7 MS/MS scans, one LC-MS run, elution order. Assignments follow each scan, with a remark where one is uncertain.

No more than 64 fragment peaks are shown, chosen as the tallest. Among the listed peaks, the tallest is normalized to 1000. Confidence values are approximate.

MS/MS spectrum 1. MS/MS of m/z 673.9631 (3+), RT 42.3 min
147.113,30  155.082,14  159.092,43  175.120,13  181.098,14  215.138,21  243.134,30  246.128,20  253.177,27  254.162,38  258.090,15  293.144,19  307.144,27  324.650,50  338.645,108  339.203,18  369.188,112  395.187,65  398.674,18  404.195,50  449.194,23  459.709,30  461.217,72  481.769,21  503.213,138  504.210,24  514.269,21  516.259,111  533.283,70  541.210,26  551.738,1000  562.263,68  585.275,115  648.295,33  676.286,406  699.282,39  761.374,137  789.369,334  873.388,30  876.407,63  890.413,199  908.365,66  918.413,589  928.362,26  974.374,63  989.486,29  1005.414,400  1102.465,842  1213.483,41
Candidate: no peptide assigned

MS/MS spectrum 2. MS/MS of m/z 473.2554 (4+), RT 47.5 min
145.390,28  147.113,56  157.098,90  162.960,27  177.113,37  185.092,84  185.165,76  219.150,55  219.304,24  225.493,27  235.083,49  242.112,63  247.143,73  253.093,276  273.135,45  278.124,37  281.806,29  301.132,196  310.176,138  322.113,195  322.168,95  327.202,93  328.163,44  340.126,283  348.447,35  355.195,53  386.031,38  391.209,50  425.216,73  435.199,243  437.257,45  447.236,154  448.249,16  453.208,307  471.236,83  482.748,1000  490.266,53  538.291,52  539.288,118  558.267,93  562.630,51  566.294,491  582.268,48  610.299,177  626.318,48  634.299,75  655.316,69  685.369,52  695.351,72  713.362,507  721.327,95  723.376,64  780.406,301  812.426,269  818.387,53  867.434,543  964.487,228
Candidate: DHSILFVLPSGIYHYK as its M+1 isotope, almost certain, 99%
PTMs: none
Explained intensity: 85%
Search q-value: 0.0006
Fragment matches:
145.390,28[?]  147.113,56[y1]  157.098,90[PS-28 internal]  162.960,27[?]  177.113,37[?]  185.092,84[PS internal]  185.165,76[?]  219.150,55[FV-28 internal]  219.304,24[?]  225.493,27[?]  235.083,49[b2-18]  242.112,63[PSG internal]  247.143,73[FV internal]  253.093,276[b2]  273.135,45[YH-28 internal]  278.124,37[?]  281.806,29[?]  301.132,196[YH internal]  310.176,138[y2]  322.113,195[b3-18]  322.168,95[y8^3]  327.202,93[?]  328.163,44[?]  340.126,283[b3]  348.447,35[?]  355.195,53[LPSG internal]  386.031,38[?]  391.209,50[?]  425.216,73[y7-18^2]  435.199,243[b4-18]  437.257,45[?]  447.236,154[y3]  448.249,16[?]  453.208,307[b4]  471.236,83[GIYH internal]  482.748,1000[y8^2]  490.266,53[?]  538.291,52[?]  539.288,118[y9^2]  558.267,93[?]  562.630,51[?]  566.294,491[b5]  582.268,48[?]  610.299,177[y4]  626.318,48[?]  634.299,75[?]  655.316,69[PSGIYH internal]  685.369,52[a6]  695.351,72[b6-18]  713.362,507[b6]  721.327,95[?]  723.376,64[y5]  780.406,301[y6]  812.426,269[b7]  818.387,53[?]  867.434,543[y7]  964.487,228[y8]

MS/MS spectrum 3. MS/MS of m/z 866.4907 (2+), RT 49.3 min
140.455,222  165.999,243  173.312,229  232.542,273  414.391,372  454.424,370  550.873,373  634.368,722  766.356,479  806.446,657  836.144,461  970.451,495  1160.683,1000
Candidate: IGASEIGLLATAGVTMVK as its M+1 isotope, about even, 60%
Fragment matches:
140.455,222[?]  165.999,243[?]  173.312,229[?]  232.542,273[?]  414.391,372[?]  454.424,370[?]  550.873,373[?]  634.368,722[y6]  766.356,479[?]  806.446,657[y8]  836.144,461[?]  970.451,495[?]  1160.683,1000[y12]

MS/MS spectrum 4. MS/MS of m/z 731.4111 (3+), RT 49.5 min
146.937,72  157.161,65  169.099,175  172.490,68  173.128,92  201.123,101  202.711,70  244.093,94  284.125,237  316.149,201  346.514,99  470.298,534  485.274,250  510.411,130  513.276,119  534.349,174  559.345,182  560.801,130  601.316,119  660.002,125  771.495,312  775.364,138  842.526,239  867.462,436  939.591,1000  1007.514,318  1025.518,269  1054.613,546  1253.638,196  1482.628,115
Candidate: KLQDPN(+0.98)GLASIDPALVELAVK, highly likely, 85%
PTMs: deamidation on N6
Explained intensity: 82%
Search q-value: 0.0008
Fragment matches:
146.937,72[?]  157.161,65[?]  169.099,175[PA internal]  172.490,68[?]  173.128,92[SI-28 internal]  201.123,101[SI internal]  202.711,70[?]  244.093,94[QD internal]  284.125,237[DPA internal]  316.149,201[SID internal]  346.514,99[?]  470.298,534[y9^2]  485.274,250[b4]  510.411,130[?]  513.276,119[b10^2]  534.349,174[?]  559.345,182[y5]  560.801,130[b11-18^2]  601.316,119[?]  660.002,125[?]  771.495,312[y7]  775.364,138[?]  842.526,239[y8]  867.462,436[b8]  939.591,1000[y9]  1007.514,318[b10-18]  1025.518,269[b10]  1054.613,546[y10]  1253.638,196[b12]  1482.628,115[?]

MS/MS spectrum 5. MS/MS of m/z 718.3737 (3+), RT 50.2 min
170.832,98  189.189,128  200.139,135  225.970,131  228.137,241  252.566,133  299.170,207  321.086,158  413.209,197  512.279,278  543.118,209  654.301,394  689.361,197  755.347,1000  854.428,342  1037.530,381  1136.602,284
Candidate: NAINVVLTSADVTVTGFGMSR as its M+1 isotope, highly likely, 90%
PTMs: none
Explained intensity: 46%
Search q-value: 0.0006
Fragment matches:
170.832,98[?]  189.189,128[?]  200.139,135[?]  225.970,131[?]  228.137,241[?]  252.566,133[?]  299.170,207[b3]  321.086,158[?]  413.209,197[b4]  512.279,278[b5]  543.118,209[?]  654.301,394[y6]  689.361,197[?]  755.347,1000[y7]  854.428,342[?]  1037.530,381[?]  1136.602,284[?]

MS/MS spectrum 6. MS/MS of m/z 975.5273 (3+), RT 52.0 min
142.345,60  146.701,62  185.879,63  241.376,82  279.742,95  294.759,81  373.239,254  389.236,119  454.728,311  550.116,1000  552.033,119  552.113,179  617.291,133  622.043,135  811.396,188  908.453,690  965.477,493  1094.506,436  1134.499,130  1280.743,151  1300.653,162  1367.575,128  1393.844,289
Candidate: TLGLVLLRGEEVISM(+15.99)TVEGPPPPEESR as its M+3 isotope, highly likely, 90%
PTMs: oxidation on M15
Explained intensity: 50%
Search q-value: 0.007
Fragment matches:
142.345,60[?]  146.701,62[?]  185.879,63[?]  241.376,82[?]  279.742,95[?]  294.759,81[?]  373.239,254[?]  389.236,119[?]  454.728,311[y8^2]  550.116,1000[?]  552.033,119[?]  552.113,179[?]  617.291,133[y5]  622.043,135[?]  811.396,188[y7]  908.453,690[y8]  965.477,493[y9]  1094.506,436[y10]  1134.499,130[?]  1280.743,151[b12]  1300.653,162[?]  1367.575,128[?]  1393.844,289[b13]

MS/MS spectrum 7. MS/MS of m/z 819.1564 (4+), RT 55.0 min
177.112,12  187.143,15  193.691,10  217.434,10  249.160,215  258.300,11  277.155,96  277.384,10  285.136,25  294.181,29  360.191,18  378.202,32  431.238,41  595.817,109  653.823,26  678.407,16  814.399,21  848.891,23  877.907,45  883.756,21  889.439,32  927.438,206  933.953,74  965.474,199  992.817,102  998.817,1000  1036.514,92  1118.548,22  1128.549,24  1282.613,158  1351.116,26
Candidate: YLTLDEADRLVDLGFEDDIREVFDHFK as its M+3 isotope, highly likely, 90%
PTMs: none
Explained intensity: 68%
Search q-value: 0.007
Fragment matches:
177.112,12[?]  187.143,15[?]  193.691,10[?]  217.434,10[?]  249.160,215[a2]  258.300,11[?]  277.155,96[b2]  277.384,10[?]  285.136,25[HF internal]  294.181,29[y2]  360.191,18[b3-18]  378.202,32[b3]  431.238,41[y3]  595.817,109[?]  653.823,26[?]  678.407,16[?]  814.399,21[?]  848.891,23[y13^2]  877.907,45[?]  883.756,21[?]  889.439,32[?]  927.438,206[y23^3]  933.953,74[y15^2]  965.474,199[?]  992.817,102[?]  998.817,1000[y25^3]  1036.514,92[y26^3]  1118.548,22[?]  1128.549,24[?]  1282.613,158[?]  1351.116,26[?]

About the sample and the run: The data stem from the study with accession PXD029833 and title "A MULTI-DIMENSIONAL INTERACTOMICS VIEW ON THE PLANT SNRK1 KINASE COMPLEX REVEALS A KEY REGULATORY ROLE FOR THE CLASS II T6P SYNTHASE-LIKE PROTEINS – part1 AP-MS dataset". The biological source of the sample is Arabidopsis thaliana. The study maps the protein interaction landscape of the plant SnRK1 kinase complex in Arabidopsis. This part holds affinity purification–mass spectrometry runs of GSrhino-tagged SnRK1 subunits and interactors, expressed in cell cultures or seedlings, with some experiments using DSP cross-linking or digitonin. Digestion of the proteins employed trypsin.